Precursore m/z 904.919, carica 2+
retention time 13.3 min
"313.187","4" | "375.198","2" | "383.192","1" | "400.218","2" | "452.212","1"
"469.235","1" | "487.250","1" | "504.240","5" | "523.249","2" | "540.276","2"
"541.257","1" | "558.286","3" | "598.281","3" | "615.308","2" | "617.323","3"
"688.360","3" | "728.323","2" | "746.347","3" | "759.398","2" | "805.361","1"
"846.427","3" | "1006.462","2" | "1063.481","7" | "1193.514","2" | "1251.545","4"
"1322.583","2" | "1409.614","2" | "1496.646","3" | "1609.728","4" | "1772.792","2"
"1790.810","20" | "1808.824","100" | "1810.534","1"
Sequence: QAISSAGMGC(+57.02)SAAIEAER - 0.99
PTMs: carbamidomethylation on C10
Calculated monoisotopic mass: 1807.8193 Da
Bonds covered: 14 of 17
Source protein: Thioredoxin reductase (Amuc_1269, B2URK9)
Protein positions: 287-304
Species: Akkermansia muciniphila
Neutral mass: 1807.823 Da
Identified fragments:
"313.187","4" "b(3)" | "375.198","2" "y(3)" | "383.192","1" "b(4)-17" | "400.218","2" "b(4)" | "452.212","1" "?"
"469.235","1" "b(5)-18" | "487.250","1" "b(5)" | "504.240","5" "y(4)" | "523.249","2" "?" | "540.276","2" "b(6)-18"
"541.257","1" "b(6)-17" | "558.286","3" "b(6)" | "598.281","3" "b(7)-17" | "615.308","2" "b(7)" | "617.323","3" "y(5)"
"688.360","3" "y(6)" | "728.323","2" "?" | "746.347","3" "b(8)" | "759.398","2" "y(7)" | "805.361","1" "y(16)(2+)"
"846.427","3" "y(8)" | "1006.462","2" "y(9)" | "1063.481","7" "y(10)" | "1193.514","2" "?" | "1251.545","4" "y(12)"
"1322.583","2" "y(13)" | "1409.614","2" "y(14)" | "1496.646","3" "y(15)" | "1609.728","4" "y(16)" | "1772.792","2" "?"
"1790.810","20" "?" | "1808.824","100" "precursor" | "1810.534","1" "?"

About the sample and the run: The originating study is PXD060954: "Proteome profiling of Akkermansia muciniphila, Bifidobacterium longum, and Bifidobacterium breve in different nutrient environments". The biological source of the sample is Akkermansia muciniphila ATCC BAA-835. Cell pellets lysed in 8 M urea, reduced, FASP alkylation and trypsin digestion, C18 ZipTip desalting; nanoElute C18 (25 cm Aurora) separation on a timsTOF Pro in positive DDA-PASEF mode; spectral counting (NSAF) quantification. Sample details: strain: ATCC BAA-835; treatment: monoculture; medium: BHI base medium; material: cell pellet; time: 24 h. Digestion protease: trypsin. Instrument: timsTOF Pro.